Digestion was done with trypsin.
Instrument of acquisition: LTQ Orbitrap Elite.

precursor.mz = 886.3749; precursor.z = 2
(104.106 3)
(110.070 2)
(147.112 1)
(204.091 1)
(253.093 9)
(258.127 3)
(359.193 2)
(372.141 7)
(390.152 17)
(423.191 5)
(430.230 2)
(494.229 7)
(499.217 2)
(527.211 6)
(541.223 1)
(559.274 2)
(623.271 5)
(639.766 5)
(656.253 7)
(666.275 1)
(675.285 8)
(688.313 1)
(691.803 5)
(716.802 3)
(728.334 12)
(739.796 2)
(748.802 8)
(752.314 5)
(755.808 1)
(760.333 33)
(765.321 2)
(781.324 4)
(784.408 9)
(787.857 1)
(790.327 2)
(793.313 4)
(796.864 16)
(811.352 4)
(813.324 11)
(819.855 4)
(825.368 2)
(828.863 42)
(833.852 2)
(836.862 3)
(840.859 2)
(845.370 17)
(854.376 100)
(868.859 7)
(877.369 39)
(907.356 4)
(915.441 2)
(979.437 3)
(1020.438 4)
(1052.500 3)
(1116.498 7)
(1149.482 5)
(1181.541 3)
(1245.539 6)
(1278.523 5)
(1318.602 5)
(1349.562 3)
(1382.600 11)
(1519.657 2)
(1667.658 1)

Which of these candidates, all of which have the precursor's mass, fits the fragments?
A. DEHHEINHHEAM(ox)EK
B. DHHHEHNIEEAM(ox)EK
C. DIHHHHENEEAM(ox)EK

Choose B, DHHHEHNIEEAM(ox)EK.

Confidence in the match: 0.99
Interpreted peaks:
mz,ion
147.112,y1 +K
423.191,y3 +M(ox)E
494.229,y4 +A
623.271,y5 +E
752.314,y6 +E
979.437,y8 +NI
1116.498,y9 +H
1245.539,y10 +E
1382.600,y11 +H
691.803,y11 2+
1519.657,y12 +H
760.333,y12 2+
828.863,y13 2+ +H
253.093,b2 +DH
390.152,b3 +H
527.211,b4 +H
656.253,b5 +E
793.313,b6 +H
907.356,b7 +N
1020.438,b8 +I
1149.482,b9 +E
1278.523,b10 +E
639.766,b10 2+
1349.562,b11 +A
675.285,b11 2+
748.802,b12 2+ +M(ox)
813.324,b13 2+ +E
359.193,y3-CH4SO
430.230,y4-CH4SO
559.274,y5-CH4SO
688.313,y6-CH4SO
915.441,y8-CH4SO
1052.500,y9-CH4SO
1181.541,y10-CH4SO
1318.602,y11-CH4SO
728.334,y12-CH4SO 2+
796.864,y13-CH4SO 2+
819.855,y13-H2O 2+
372.141,b3-H2O
666.275,b11-H2O 2+
739.796,b12-H2O 2+
499.217,a4
765.321,a6
854.376,parent-CH4SO 2+
877.369,parent-H2O 2+
541.223,internal HHHE
110.070,imm. H